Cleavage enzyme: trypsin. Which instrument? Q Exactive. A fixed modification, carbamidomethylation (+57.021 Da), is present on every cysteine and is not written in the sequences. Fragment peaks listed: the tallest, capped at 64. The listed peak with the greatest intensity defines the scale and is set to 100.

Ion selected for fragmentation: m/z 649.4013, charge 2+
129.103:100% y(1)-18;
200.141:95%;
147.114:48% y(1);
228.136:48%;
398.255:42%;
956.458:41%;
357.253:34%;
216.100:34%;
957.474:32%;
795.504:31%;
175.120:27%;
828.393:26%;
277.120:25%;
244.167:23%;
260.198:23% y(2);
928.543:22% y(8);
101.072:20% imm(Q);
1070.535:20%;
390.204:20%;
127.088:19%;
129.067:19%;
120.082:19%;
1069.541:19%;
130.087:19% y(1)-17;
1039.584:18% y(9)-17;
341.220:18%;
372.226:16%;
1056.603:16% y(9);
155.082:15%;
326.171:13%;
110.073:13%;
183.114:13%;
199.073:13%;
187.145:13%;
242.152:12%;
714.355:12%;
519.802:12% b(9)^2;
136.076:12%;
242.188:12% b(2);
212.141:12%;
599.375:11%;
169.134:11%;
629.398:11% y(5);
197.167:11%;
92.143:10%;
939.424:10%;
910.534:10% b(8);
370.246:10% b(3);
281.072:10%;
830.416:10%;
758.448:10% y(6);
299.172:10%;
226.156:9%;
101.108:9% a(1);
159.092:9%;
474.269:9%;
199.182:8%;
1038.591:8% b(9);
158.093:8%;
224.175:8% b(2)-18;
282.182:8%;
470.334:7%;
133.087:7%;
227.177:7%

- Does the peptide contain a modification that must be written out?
  No.

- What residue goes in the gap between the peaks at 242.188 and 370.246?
  gap=128.058; residue=glutamine (Q); residue mass=128.059

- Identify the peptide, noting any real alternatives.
  * KIQGLELQQIK [99%]

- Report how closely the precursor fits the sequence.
  The theoretical m/z is 649.3955, which gives an error of +8.9 ppm.

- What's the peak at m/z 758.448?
  Assignment for m/z 758.448: y(6), i.e. the last 6 residues (ELQQIK), charge 1+.

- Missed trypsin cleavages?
  It contains 1, located after K1.

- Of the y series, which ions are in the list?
  y1, y2, y5, y6, y8 and y9.